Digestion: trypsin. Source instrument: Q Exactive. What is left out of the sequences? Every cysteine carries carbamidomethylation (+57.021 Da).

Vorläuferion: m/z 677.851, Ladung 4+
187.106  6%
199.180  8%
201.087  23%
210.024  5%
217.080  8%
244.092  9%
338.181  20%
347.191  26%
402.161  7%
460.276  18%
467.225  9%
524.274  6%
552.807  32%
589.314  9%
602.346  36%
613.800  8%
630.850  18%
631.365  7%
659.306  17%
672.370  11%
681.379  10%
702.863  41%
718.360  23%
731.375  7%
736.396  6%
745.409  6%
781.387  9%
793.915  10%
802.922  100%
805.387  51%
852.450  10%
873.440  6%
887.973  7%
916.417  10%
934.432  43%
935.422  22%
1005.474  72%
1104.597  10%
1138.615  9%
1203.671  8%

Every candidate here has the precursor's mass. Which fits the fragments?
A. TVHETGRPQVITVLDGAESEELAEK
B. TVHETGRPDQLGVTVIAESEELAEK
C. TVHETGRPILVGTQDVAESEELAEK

The peptide is TVHETGRPILVGTQDVAESEELAEK (C). The number of matched b and y ions is 12 for A, 12 for B and 20 for C.

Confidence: near certain
Fragment assignments: [(802.922, "b(15)²⁺"), (1005.474, "y(9)"), (805.387, "y(7)"), (934.432, "y(8)"), (602.346, "b(11)²⁺"), (552.807, "b(10)²⁺"), (347.191, "y(3)"), (201.087, "int. AE"), (718.360, "y(6)"), (338.181, "b(3)"), (460.276, "y(4)"), (630.850, "b(12)²⁺"), (672.370, "b(13)-H2O²⁺"), (852.450, "b(16)²⁺"), (916.417, "y(8)-H2O"), (793.915, "b(15)-H2O²⁺"), (1104.597, "b(10)"), (681.379, "b(13)²⁺"), (244.092, "int. QD"), (467.225, "b(4)"), (781.387, "b(7)"), (589.314, "y(5)"), (1203.671, "b(11)"), (217.080, "int. ES"), (402.161, "int. GTQD"), (887.973, "b(17)²⁺"), (736.396, "b(14)-H2O²⁺"), (745.409, "b(14)²⁺")]